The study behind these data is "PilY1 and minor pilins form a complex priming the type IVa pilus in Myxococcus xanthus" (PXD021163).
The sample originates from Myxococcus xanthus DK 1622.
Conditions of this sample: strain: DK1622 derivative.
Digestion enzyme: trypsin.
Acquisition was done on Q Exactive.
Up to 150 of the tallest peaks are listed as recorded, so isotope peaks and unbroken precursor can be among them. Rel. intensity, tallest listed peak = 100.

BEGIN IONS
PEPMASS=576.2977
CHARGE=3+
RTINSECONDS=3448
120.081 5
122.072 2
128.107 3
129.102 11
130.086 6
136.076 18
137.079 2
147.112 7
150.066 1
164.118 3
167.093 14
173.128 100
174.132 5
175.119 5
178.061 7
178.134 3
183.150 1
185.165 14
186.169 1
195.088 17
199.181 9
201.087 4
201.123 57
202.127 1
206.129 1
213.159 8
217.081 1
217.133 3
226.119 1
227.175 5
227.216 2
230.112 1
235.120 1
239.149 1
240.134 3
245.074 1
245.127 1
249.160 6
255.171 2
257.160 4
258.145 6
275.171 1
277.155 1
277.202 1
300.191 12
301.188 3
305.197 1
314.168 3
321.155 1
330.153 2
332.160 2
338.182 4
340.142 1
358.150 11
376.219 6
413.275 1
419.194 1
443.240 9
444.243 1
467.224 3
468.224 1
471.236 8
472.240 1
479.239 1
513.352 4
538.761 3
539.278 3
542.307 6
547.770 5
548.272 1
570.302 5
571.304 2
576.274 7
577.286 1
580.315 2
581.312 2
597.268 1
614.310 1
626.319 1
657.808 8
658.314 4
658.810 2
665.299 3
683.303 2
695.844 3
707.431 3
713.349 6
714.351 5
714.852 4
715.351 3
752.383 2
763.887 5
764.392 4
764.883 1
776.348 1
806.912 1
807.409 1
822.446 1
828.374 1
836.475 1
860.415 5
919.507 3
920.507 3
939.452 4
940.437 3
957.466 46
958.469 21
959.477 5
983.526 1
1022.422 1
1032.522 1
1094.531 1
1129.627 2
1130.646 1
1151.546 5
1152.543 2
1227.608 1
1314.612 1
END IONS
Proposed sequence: SLVLYGHPFSSYTQK (99%)
Mods: none; Molecular formula: C81H119N19O23; Monoisotopic mass: 1725.8726 Da; Mass error: -0.8 ppm; Share of listed intensity explained: 76%; Cleavages seen: 13 of 14; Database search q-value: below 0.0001; Protein: Glutathione S-transferase family protein (MXAN_4035, Q1D559); Species: Myxococcus xanthus; Order not fixed by the main ion series: S1-L2
Identified fragments: 147.11 y1 +K; 275.17 y2 +Q; 376.22 y3 +T; 539.28 y4 +Y; 626.32 y5 +S; 713.35 y6 +S; 860.42 y7 +F; 957.47 y8 +P; 479.24 y8(2+); 1094.53 y9 +H; 547.77 y9(2+); 1151.55 y10 +G; 1314.61 y11 +Y; 657.81 y11(2+); 763.89 y13(2+) +VL; 201.12 b2 +SL; 300.19 b3 +V; 413.28 b4 +L; 129.10 y1-H2O; 130.09 y1-NH3; 257.16 y2-H2O; 258.15 y2-NH3; 939.45 y8-H2O; 940.44 y8-NH3; 538.76 y9-H2O(2+); 173.13 a2; 570.30 precursor-H2O(3+); 167.09 int. GH-CO; 185.17 int. LV-CO; 195.09 int. GH; 213.16 int. LV; 217.13 int. PF-CO; 230.11 int. TQ; 235.12 int. HP; 245.13 int. PF; 249.16 int. LY-CO; 277.16 int. LY; 332.16 int. PFS; 358.15 int. YGH; 419.19 int. PFSS; 471.24 int. LYGH; 683.30 int. PFSSYT; 120.08 imm(F); 136.08 imm(Y); 137.08 imm(Y)+i; 174.13 a2+i; 186.17 int. LV-CO+i; 202.13 b2+i; 472.24 int. LYGH+i; 548.27 y9(2+)+i; 658.31 y11(2+)+i; 714.35 y6+i; 715.35 y6+2i; 764.39 y13(2+)+i; 958.47 y8+i; 959.48 y8+2i; 1152.54 y10+i